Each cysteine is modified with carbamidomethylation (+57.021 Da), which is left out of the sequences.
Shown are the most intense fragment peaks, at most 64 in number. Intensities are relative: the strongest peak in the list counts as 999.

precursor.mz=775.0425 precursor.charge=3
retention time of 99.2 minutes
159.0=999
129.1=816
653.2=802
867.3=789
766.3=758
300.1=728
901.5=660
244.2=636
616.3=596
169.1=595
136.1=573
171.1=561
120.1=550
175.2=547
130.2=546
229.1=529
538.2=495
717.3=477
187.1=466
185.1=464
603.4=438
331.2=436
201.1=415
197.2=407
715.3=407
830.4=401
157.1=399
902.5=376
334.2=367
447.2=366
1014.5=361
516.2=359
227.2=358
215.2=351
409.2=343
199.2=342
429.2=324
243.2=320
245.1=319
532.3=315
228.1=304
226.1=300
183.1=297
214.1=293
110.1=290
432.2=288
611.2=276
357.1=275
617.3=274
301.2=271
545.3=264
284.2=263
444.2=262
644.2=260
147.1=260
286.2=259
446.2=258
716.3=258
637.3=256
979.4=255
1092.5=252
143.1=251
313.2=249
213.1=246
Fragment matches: [(175.2, "y1 +R"), (409.2, "y3 +YA"), (538.2, "y4 +E"), (653.2, "y5 +D"), (766.3, "y6 +L"), (867.3, "y7 +T"), (229.1, "b2 +LD"), (300.1, "b3 +A"), (157.1, "y1-H2O"), (201.1, "a2"), (136.1, "imm Y"), (159.0, "imm W")]
Suggested sequence: LDALENSLELGDWTLDEYAR
Estimated confidence: very likely, 90%
Chemical formula: C102H155N25O37
Error: +1.8 ppm
Intensity explained: 28%
Cleavages seen: 8 of 19
Protein's organism: Salmonella phage
Neutral mass: 2322.106 Da

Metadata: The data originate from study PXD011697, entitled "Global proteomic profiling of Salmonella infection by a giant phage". Species: Salmonella phage SPN3US. Digestion of the proteins employed trypsin. The instrument used was Orbitrap Fusion Lumos. Fragment masses are of low resolution, good to about 0.5 m/z.